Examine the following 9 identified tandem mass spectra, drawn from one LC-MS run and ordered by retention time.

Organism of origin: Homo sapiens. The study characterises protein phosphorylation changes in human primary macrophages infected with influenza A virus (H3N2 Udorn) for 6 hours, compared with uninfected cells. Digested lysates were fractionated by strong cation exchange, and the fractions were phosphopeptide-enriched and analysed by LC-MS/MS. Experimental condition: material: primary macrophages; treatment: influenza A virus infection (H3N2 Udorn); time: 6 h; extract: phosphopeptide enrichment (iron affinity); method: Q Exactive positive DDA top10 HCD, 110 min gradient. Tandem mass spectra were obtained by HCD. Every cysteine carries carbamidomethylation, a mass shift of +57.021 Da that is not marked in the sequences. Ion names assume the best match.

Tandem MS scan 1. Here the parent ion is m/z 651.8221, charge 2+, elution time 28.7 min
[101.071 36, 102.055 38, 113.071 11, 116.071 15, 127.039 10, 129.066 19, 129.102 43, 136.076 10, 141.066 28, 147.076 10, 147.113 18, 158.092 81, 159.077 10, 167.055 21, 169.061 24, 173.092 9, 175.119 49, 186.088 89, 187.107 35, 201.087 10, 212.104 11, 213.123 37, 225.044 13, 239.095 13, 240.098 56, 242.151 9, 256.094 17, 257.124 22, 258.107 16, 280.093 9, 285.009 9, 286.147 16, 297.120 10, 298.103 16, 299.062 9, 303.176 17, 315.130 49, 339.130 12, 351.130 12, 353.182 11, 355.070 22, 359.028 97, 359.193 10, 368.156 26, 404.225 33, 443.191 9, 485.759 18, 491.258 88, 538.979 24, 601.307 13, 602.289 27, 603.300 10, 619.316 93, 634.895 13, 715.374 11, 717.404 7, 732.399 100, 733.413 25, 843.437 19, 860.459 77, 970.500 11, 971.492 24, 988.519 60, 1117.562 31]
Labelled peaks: Q immonium = 101.071, E immonium = 102.055, a2 = 158.092, b2-NH3 = 169.061, internal AE-CO = 173.092, y1 = 175.119, b2 = 186.088, internal AE = 201.087, internal EQ-H2O = 240.098, internal QL = 242.151, internal QQ = 257.124, internal EQ = 258.107, b3-H2O = 297.120, b3-NH3 = 298.103, y2 = 303.176, b3 = 315.130, y3 = 404.225, b4 = 443.191, y8-H2O^2 = 485.759, y4 = 491.258, y5-H2O = 601.307, y5-NH3 = 602.289, y5 = 619.316, y6-NH3 = 715.374, y6 = 732.399, y7-NH3 = 843.437, y7 = 860.459, y8-H2O = 970.500, y8-NH3 = 971.492, y8 = 988.519, y9 = 1117.562
Ranking:
1) NAEQQLQSTQR [confident]

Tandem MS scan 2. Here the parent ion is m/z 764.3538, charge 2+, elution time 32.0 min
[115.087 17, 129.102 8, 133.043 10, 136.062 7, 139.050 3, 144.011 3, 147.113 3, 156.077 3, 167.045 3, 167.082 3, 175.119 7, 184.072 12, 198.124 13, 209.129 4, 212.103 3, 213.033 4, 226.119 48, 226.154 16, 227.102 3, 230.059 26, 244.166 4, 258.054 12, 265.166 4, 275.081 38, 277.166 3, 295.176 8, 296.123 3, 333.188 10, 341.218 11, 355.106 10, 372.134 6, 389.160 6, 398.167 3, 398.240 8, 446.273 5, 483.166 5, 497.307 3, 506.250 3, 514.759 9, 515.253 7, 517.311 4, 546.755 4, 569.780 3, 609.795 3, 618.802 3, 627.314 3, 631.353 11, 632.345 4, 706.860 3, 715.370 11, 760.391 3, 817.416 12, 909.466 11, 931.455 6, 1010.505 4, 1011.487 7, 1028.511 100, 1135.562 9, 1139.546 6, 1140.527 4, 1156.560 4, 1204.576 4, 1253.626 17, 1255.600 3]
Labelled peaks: a1 = 133.043, y1 = 175.119, internal PQ-CO = 198.124, internal NP = 212.103, internal PQ = 226.119, b2-NH3 = 258.054, b2 = 275.081, y3 = 333.188, b3-NH3 = 355.106, b3 = 372.134, internal PNGE = 398.167, y4 = 446.273, b4-NH3 = 483.166, y10-NH3^2 = 506.250, y10^2 = 514.759, y5 = 517.311, y11-H2O^2 = 569.780, y12-NH3^2 = 618.802, y12^2 = 627.314, y6 = 631.353, y7 = 760.391, y8 = 817.416, y9 = 931.455, y10-H2O = 1010.505, y10-NH3 = 1011.487, y10 = 1028.511, y11-NH3 = 1139.546, y11 = 1156.560, y12 = 1253.626
Ranking:
1) CNPQPNGENAISAR [confident]

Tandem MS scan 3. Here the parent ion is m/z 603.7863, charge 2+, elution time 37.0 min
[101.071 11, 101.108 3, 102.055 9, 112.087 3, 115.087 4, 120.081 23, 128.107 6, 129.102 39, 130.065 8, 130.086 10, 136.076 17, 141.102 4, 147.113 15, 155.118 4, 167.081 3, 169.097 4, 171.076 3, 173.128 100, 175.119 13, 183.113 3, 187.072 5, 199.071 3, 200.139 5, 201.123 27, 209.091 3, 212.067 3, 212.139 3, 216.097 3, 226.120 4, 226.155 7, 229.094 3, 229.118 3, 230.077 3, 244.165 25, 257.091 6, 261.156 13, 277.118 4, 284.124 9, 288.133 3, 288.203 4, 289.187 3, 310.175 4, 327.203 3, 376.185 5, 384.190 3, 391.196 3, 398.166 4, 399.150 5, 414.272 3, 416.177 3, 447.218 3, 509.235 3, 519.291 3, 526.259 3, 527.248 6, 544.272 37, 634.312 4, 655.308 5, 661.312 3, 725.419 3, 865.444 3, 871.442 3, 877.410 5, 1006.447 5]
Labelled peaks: K immonium = 101.108, E immonium = 102.055, F immonium = 120.081, y1-H2O = 129.102, y1-NH3 = 130.086, internal PA-CO = 141.102, y1 = 147.113, internal PA = 169.097, a2 = 173.128, b2-H2O = 183.113, internal EG = 187.072, b2 = 201.123, internal VE = 229.118, internal DN = 230.077, y2 = 261.156, internal FE = 277.118, internal PAD = 284.124, y3 = 376.185, internal PADN = 398.166, y4 = 447.218, y5-H2O = 526.259, y5-NH3 = 527.248, y5 = 544.272, y6-H2O = 655.308, y8 = 877.410, y9 = 1006.447
Ranking:
1) TVEGFEPADNK [confident]

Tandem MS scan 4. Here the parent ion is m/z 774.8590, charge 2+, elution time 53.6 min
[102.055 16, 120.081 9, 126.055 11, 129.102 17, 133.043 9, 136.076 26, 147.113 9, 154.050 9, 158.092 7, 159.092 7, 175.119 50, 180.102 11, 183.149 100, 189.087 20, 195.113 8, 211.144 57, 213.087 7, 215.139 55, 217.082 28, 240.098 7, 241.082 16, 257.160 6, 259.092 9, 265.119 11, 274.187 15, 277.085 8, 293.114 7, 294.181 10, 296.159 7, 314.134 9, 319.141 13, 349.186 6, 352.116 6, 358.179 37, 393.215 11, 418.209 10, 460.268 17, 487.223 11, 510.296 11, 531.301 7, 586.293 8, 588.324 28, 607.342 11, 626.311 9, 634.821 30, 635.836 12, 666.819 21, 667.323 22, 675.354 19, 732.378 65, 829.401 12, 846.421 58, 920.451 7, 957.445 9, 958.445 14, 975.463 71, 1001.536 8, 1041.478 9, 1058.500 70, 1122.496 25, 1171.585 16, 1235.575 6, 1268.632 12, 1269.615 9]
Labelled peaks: E immonium = 102.055, y1-NH3 = 158.092, W immonium = 159.092, y1 = 175.119, internal PL-CO = 183.149, a2 = 189.087, internal PL = 211.144, b2 = 217.082, y2-NH3 = 257.160, y2 = 274.187, internal M[Oxidation]E = 277.085, b3 = 314.134, y7-NH3^2 = 358.179, y3 = 460.268, internal EPLM[Oxidation] = 487.223, y4 = 531.301, y5 = 588.324, y12-CH4SO^2 = 634.821, y12^2 = 666.819, y12^2 isotope = 667.323, y6 = 675.354, y7 = 732.378, y8-NH3 = 829.401, y8 = 846.421, y9-H2O = 957.445, y9-NH3 = 958.445, y9 = 975.463, y10-CH4SO = 1058.500, y10 = 1122.496, y11-CH4SO = 1171.585, y11 = 1235.575, y12-CH4SO = 1268.632
Ranking:
1) SEPLM[Oxidation]ENGSGAWVR [confident]

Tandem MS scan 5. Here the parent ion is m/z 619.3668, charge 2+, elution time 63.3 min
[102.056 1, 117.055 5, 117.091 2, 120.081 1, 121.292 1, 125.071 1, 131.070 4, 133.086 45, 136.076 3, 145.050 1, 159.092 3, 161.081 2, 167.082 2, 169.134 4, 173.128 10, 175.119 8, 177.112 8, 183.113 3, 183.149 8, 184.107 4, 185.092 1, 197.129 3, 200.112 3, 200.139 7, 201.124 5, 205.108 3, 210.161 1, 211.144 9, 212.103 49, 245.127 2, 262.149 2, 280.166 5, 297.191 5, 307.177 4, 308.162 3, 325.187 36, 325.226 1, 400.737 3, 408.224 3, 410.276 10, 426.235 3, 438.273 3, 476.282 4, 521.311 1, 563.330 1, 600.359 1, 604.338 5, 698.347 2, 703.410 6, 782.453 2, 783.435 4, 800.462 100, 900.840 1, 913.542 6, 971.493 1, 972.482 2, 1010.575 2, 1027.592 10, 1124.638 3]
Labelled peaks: internal PV-CO = 169.134, internal IS-CO = 173.128, y1 = 175.119, internal IS-H2O = 183.113, a2 = 183.149, internal PN-CO = 184.107, internal PV = 197.129, internal IS = 201.124, b2 = 211.144, internal PN = 212.103, y2-NH3 = 245.127, y2 = 262.149, a3 = 297.191, b3-H2O = 307.177, b3-NH3 = 308.162, b3 = 325.187, y7^2 = 400.737, a4 = 410.276, internal PVQT = 426.235, b4 = 438.273, y4 = 476.282, internal PNIPV = 521.311, y5 = 604.338, y6 = 703.410, y7-H2O = 782.453, y7-NH3 = 783.435, y7 = 800.462, y8 = 913.542, y9-NH3 = 1010.575, y9 = 1027.592, y10 = 1124.638
Ranking:
1) LPNIPVQTISR [confident]

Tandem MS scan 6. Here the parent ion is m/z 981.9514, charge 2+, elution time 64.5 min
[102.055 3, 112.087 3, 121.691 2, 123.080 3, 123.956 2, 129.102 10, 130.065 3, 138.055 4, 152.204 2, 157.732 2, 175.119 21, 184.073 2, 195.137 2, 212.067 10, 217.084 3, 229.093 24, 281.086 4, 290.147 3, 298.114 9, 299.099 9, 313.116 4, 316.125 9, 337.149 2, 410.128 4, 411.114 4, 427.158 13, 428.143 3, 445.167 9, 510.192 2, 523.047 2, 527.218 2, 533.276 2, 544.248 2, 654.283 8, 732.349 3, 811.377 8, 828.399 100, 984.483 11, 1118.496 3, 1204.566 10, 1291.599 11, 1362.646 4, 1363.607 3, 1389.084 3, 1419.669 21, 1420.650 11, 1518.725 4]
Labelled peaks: E immonium = 102.055, R-NH3 immonium = 112.087, y1 = 175.119, b2-NH3 = 212.067, internal SE = 217.084, b2 = 229.093, y2 = 290.147, b3-H2O = 298.114, b3-NH3 = 299.099, b3 = 316.125, b4-H2O = 427.158, b4-NH3 = 428.143, b4 = 445.167, b5-NH3 = 527.218, b7-H2O = 654.283, y7-NH3 = 811.377, y7 = 828.399, y9 = 984.483, y11 = 1204.566, y12 = 1291.599, y13 = 1362.646, y14 = 1419.669, y15 = 1518.725
Ranking:
1) NNSEVGASGYGVPGPTWDR [confident]

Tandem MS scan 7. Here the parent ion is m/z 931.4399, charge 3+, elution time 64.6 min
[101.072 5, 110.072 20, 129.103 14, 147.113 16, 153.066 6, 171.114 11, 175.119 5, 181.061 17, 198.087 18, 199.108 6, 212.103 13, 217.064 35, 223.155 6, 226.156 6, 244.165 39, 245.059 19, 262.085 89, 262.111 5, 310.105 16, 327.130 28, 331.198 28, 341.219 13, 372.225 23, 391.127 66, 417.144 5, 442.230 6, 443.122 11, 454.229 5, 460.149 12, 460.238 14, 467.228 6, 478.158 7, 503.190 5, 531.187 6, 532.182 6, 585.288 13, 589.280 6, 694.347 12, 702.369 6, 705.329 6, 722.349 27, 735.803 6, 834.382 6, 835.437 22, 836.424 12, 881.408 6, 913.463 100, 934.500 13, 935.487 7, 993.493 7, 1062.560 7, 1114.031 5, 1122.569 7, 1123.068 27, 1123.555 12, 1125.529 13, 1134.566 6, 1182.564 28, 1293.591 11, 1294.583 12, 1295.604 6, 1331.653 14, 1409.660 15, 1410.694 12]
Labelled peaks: Q immonium = 101.072, H immonium = 110.072, y1-H2O = 129.103, y1 = 147.113, internal GI = 171.114, b2-CH4SO = 198.087, internal PT = 199.108, internal PN = 212.103, y2-H2O = 226.156, y2 = 244.165, b2-NH3 = 245.059, b2 = 262.085, b3-CH4SO = 327.130, y3 = 331.198, internal IVQ = 341.219, b3 = 391.127, y4-H2O = 442.230, internal PNLE = 454.229, b4-H2O = 460.149, y4 = 460.238, internal ITDH = 467.228, b4 = 478.158, b5-H2O = 531.187, internal PTGITD = 585.288, y5 = 589.280, y6 = 702.369, b16^2 = 834.382, y8 = 913.463, y21-NH3^2 = 1114.031, y21^2 = 1122.569, y10 = 1125.529, y11 = 1182.564, y12-NH3 = 1293.591, y12-NH3 isotope = 1294.583
Ranking:
1) M[Oxidation]NESAPTGITDHIVQGPDPNLEESPK [confident]

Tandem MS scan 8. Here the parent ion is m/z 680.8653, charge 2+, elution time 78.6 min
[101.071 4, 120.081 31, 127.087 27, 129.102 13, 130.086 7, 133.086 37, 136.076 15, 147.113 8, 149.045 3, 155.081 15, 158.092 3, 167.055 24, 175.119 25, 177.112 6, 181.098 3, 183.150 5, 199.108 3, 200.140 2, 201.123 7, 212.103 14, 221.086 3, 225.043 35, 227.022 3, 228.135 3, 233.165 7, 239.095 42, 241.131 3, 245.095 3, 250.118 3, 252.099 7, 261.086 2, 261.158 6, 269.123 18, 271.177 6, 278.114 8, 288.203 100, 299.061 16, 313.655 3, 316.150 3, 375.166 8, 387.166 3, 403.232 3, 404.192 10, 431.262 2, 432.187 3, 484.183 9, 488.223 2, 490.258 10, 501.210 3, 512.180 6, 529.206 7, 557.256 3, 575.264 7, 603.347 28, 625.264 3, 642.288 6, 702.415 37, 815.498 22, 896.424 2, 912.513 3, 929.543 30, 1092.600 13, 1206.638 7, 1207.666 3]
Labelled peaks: a2 = 127.087, Y immonium = 136.076, b2 = 155.081, y1-NH3 = 158.092, y1 = 175.119, internal NL-CO = 200.140, internal IS = 201.123, internal PN = 212.103, internal NL = 228.135, a3 = 241.131, internal NY-CO = 250.118, b3-NH3 = 252.099, b3 = 269.123, y2-NH3 = 271.177, internal NY = 278.114, y2 = 288.203, internal ISD = 316.150, internal PNY = 375.166, y3 = 403.232, a4 = 404.192, b4 = 432.187, y4 = 490.258, b5-NH3 = 529.206, y5 = 603.347, b6-NH3 = 642.288, y6 = 702.415, y7 = 815.498, y8-NH3 = 912.513, y8 = 929.543, y9 = 1092.600, y10 = 1206.638
Ranking:
1) GPNYNLVISDLR [confident]

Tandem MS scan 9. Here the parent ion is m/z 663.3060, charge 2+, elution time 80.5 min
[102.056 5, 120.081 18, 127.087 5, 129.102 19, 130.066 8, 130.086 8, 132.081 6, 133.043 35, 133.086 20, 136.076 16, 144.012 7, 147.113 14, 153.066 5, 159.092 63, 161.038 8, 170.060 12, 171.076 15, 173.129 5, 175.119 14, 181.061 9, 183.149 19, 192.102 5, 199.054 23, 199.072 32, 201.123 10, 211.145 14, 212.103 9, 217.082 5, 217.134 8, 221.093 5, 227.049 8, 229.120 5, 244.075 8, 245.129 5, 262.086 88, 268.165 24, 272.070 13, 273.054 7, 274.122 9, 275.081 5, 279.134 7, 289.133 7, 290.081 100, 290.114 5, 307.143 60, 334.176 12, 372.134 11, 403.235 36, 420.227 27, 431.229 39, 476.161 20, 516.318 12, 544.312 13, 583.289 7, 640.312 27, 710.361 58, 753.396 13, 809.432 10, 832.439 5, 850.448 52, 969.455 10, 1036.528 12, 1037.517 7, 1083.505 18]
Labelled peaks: E immonium = 102.056, y1-H2O = 129.102, y1-NH3 = 130.086, a1 = 133.043, Y immonium = 136.076, y1 = 147.113, W immonium = 159.092, internal PL-CO = 183.149, internal PL = 211.145, internal GY = 221.093, a2 = 262.086, internal PLG = 268.165, b2-H2O = 272.070, internal IC = 274.122, y2-H2O = 289.133, b2 = 290.081, y2-NH3 = 290.114, y2 = 307.143, internal LGY = 334.176, y3 = 420.227, internal PLGY = 431.229, b3 = 476.161, internal PLGYI = 544.312, y4 = 583.289, y5 = 640.312, y6 = 753.396, y7 = 850.448, y8 = 1036.528
Ranking:
1) CEWPLGYICK [confident]